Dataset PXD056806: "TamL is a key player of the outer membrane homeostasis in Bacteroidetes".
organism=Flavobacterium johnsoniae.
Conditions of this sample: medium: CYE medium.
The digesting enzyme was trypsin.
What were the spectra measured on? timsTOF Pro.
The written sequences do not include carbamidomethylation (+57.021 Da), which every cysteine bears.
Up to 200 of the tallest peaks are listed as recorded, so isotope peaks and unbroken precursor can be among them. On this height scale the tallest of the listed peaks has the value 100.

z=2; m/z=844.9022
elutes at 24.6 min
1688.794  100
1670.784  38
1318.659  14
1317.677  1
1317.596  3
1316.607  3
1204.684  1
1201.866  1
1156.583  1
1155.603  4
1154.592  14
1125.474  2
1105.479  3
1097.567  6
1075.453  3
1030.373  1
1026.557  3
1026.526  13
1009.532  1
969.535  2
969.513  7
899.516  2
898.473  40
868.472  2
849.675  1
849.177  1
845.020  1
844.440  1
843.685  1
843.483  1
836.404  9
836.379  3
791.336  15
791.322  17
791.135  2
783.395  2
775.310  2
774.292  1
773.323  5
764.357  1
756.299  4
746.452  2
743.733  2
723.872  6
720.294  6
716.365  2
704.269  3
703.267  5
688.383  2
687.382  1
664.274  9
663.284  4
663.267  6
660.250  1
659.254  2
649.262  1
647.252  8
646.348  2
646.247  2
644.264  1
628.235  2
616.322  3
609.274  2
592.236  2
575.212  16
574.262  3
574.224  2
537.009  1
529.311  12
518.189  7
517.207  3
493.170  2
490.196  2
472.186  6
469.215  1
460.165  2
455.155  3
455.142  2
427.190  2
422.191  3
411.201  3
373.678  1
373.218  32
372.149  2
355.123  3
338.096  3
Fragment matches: b3-17 (355.123) | b3 (372.149) | y3 (373.218) | PNASG internal (427.190) | b4-18 (517.207) | b4-17 (518.189) | y5 (529.311) | b5-18 (574.224) | b5-17 (575.212) | b5 (592.236) | b6-17 (646.247) | b6 (663.267) | y7 (687.382) | b7-17 (703.267) | b7-17 13C (704.269) | b7 (720.294) | b8-18 (773.323) | b8-17 (774.292) | y8-18 (783.395) | b8 (791.336) | prec-17^2 (836.379) | y9 (898.473) | y10 (969.513) | y11 (1026.526) | y12 (1097.567) | y13 (1154.592) | y13 13C (1155.603) | b14 (1316.607) | y14 (1317.677) | prec (1688.794)
Top candidate: QDQYGAGAPNASGVPTR
ID confidence: very strong, 99%
Other possibilities: -
PTMs: none; Elemental formula: C70H109N23O26; Theoretical neutral mass: 1687.7914 Da; Precursor error: -0.9 ppm; Cleavages seen: 9 of 16; Precursor neutral mass: 1687.790 Da; Peptide ends: one end was not made by the enzyme; Residues whose order the peaks leave open: Q1-Q3, P9-N10, A11-S12, G13-V14, P15-R17